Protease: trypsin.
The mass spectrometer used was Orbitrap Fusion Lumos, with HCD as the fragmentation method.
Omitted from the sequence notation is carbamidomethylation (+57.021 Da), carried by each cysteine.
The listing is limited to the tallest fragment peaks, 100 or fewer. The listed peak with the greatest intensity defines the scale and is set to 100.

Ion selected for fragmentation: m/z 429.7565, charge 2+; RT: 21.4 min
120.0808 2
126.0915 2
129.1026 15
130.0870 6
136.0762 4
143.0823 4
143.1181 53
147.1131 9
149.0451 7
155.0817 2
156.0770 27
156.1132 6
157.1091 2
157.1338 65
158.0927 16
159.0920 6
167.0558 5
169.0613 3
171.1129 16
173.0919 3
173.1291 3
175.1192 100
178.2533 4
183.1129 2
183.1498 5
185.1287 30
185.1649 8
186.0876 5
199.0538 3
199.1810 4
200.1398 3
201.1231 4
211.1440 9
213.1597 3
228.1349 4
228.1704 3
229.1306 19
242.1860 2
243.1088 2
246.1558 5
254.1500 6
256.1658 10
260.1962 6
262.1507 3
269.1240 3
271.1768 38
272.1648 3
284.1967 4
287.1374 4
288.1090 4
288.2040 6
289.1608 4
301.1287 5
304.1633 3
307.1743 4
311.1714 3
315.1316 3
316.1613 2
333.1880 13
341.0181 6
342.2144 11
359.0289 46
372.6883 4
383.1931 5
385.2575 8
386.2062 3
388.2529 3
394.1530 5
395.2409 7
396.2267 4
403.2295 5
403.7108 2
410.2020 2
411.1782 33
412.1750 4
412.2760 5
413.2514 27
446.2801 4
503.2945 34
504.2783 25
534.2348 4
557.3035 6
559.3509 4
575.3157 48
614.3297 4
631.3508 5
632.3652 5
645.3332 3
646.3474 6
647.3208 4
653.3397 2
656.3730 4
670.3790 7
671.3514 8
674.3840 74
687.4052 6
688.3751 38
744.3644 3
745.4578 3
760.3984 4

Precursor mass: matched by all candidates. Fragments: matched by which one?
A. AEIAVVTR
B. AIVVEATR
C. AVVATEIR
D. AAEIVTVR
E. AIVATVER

Choose E, AIVATVER.

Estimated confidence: 99%
Ions assigned:
157.11  y1-H2O
157.13  a2
158.09  y1-NH3
175.12  y1
185.13  b2
284.20  b3
287.14  y2-NH3
304.16  y2
386.21  y3-NH3
403.23  y3
504.28  y4
557.30  y5-H2O
575.32  y5
656.37  y6-H2O
674.38  y6